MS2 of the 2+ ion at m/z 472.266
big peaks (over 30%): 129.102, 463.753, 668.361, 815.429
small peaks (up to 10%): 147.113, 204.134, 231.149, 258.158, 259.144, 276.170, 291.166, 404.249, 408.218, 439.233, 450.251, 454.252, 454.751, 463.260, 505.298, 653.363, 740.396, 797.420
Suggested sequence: KFYTISGK
Assignment confidence: 0.99
Theoretical neutral mass: 942.5175 Da | Backbone bonds with an ion: 7 of 7 | Measured neutral mass: 942.517 Da | Residues whose order the peaks leave open: none
Peak labels: 463.753 [precursor-NH3++], 815.429 [y7], 129.102 [y1-H2O], 668.361 [y6], 463.260 [precursor-H2O++], 291.166 [y3], 505.298 [y5], 276.170 [b2], 797.420 [b7], 204.134 [y2], 147.113 [y1], 259.144 [b2-NH3], 653.363 [b5], 404.249 [y4], 439.233 [b3], 740.396 [b6], 258.158 [b2-H2O], 408.218 [y7++]

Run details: Sample details: run type: standard. Which fragmentation method? HCD. These are synthetic peptides, not a digest.